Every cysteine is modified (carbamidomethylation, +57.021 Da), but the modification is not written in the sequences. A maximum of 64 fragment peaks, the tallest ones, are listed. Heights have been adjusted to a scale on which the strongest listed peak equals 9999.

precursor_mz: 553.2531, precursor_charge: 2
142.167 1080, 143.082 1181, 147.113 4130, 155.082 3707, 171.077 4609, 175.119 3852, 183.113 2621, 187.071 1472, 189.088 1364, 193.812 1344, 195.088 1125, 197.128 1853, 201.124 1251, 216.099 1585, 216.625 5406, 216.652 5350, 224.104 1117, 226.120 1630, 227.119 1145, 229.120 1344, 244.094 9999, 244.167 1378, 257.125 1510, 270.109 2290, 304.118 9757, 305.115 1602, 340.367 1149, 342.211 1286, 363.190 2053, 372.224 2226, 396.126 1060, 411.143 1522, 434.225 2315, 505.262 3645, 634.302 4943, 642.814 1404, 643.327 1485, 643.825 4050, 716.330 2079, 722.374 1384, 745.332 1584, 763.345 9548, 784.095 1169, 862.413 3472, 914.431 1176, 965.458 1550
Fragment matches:
m/z 147.113: y1
m/z 363.190: y3
m/z 434.225: y4
m/z 505.262: y5
m/z 634.302: y6
m/z 763.345: y7
m/z 862.413: y8
m/z 244.094: b3
m/z 745.332: y7-H2O
m/z 216.099: a3
Call: GGEVEEAASEK
Match confidence: 0.99
Alternative assignments: none
Formula: C44H72N12O21
Precursor error: -1.7 ppm
Bonds covered: 7 of 10
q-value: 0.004
Species: Bos taurus
Order not shown by the fragments: G1-E3, S9-E10

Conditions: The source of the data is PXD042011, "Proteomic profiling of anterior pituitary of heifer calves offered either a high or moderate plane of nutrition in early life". Organism: Bos taurus. Sample details: material: anterior pituitary; treatment: high plane of nutrition; time: 21 weeks of age. Proteolysis: trypsin. The spectra come from Q Exactive HF, and fragmentation was by HCD.